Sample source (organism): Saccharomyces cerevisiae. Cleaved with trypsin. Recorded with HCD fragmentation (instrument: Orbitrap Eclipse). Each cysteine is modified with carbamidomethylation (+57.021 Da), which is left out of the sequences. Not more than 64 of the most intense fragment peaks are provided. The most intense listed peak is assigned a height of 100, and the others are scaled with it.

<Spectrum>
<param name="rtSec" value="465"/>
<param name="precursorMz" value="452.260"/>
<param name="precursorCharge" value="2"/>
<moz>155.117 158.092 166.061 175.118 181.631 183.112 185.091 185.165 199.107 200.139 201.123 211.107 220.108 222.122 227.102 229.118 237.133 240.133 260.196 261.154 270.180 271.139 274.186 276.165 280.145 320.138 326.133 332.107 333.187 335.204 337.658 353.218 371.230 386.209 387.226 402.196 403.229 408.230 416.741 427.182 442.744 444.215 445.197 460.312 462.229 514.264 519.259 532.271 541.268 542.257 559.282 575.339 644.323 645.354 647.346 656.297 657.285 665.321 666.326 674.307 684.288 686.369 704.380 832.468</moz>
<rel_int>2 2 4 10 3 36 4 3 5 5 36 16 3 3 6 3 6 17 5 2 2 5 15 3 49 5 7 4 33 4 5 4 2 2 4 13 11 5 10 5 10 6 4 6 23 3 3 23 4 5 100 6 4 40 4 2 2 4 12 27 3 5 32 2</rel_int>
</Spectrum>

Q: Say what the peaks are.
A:
mz,ion
183.112,b2-NH3
704.380,y6
416.741,y7^2+
575.339,y5
460.312,y4
200.139,b2
260.196,y2
427.182,b4-NH3
408.230,y7-NH3^2+
686.369,y6-H2O
644.323,b6
832.468,y7

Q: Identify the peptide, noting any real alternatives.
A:
1) AKEDSLIK [0.99]
Apparently also in the isolation window: EVDPEGTR, charge 2, m/z 451.71; its peaks: y1 175.118, b2 229.118, y2 276.165, y3 333.187, y4 462.229, y5 559.282, y6 674.307